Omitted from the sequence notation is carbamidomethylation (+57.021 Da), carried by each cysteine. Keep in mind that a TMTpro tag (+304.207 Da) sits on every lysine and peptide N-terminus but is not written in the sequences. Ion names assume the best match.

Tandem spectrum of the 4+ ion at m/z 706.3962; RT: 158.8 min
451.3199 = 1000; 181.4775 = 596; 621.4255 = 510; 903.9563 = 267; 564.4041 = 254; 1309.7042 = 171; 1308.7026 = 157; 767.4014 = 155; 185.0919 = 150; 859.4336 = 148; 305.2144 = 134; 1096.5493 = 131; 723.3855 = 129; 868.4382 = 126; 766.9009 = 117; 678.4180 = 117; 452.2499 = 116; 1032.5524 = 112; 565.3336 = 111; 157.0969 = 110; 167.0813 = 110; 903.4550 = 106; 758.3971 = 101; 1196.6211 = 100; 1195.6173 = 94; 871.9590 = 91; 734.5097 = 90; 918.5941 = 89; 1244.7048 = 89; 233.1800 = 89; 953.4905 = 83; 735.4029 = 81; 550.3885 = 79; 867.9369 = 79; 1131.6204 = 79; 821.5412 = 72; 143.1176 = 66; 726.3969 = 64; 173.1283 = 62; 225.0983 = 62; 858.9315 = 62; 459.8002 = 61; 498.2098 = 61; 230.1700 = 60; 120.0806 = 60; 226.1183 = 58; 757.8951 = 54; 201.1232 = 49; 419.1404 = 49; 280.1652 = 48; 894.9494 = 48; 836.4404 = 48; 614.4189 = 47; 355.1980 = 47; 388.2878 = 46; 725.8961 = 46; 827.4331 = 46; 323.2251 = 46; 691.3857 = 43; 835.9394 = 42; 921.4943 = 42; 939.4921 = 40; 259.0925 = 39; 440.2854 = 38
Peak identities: y1 (451.3199), y3 (621.4255), y2 (564.4041), b9 iso1 (1309.7042), b9 (1308.7026), b11^2 iso1 (767.4014), internal-PS (185.0919), whole tag (305.2144), b7 (1096.5493), b10^2 (723.3855), b12^2 iso1 (868.4382), b11^2 (766.9009), b3 (678.4180), b1 (452.2499), b7-CH4SO (1032.5524), b2 (565.3336), internal-PS-CO (157.0969), internal-PS-H2O (167.0813), b13^2 (903.4550), b8 iso1 (1196.6211), b8 (1195.6173), y4 (734.5097), y6 (918.5941), b9-CH4SO (1244.7048), b12^2 (867.9369), b8-CH4SO (1131.6204), y5 (821.5412), internal-IS-CO (173.1283), internal-HS (225.0983), b12-H2O^2 (858.9315), y6^2 (459.8002), internal-HSW[Oxidation]A (498.2098), b11-H2O^2 (757.8951), internal-IS (201.1232), internal-SSED (419.1404), b3-CH4SO (614.4189), internal-AVPS (355.1980)
Candidate peptides:
1. M[Oxidation]LISSEDVLHSW[Oxidation]AVPSLGLK, probability 90%
PTMs: oxidation on M1 and oxidation on W12
Chemical formula: C115[13C]14H210N26[15N]4O37S
Calculated mass: 2821.5545 Da
Error: +0.4 ppm
Bond coverage: 16 of 19
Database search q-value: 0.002
Neutral mass: 2821.556 Da

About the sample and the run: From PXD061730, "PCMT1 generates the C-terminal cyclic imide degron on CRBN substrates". The study covers Homo sapiens and Mus musculus. Experimental condition: run type: fraction series; material: hippocampus; tmt channels: wild type and Crbn knockout mice (4 each); fraction: 10. Proteolytic enzyme: trypsin. Instrument: Orbitrap Eclipse (fragmentation by HCD).